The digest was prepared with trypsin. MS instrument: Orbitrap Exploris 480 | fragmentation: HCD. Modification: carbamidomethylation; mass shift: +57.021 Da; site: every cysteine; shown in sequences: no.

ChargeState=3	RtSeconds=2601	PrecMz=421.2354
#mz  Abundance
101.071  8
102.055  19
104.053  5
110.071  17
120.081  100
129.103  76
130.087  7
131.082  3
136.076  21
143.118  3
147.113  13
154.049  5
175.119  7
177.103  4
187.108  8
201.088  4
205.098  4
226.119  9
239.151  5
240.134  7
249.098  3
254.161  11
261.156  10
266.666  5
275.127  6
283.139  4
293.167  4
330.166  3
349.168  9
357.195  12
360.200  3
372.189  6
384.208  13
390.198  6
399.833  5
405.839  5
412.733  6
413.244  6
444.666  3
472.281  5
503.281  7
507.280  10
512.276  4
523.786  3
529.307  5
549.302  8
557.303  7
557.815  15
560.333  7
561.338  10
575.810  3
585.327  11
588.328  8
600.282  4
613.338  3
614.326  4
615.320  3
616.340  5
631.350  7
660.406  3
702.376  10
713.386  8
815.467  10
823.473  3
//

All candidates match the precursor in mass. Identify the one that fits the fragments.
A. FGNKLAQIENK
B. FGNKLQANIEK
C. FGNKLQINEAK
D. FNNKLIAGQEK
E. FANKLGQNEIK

The answer is A. In terms of matched b and y ions, the counts are 12 for A, 8 for B, 7 for C, 2 for D and 4 for E.

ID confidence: 0.99
Assigned peaks:
147.113,y1 +K
261.156,y2 +N
131.082,y2^2
390.198,y3 +E
503.281,y4 +I
702.376,y6 +AQ
815.467,y7 +L
472.281,y8^2 +K
529.307,y9^2 +N
557.815,y10^2 +G
205.098,b2 +FG
631.350,b6
129.103,y1-H2O
130.087,y1-NH3
372.189,y3-H2O
549.302,y10-NH3^2
614.326,b6-NH3
177.103,a2
101.071,immonium Q
102.055,immonium E
120.081,immonium F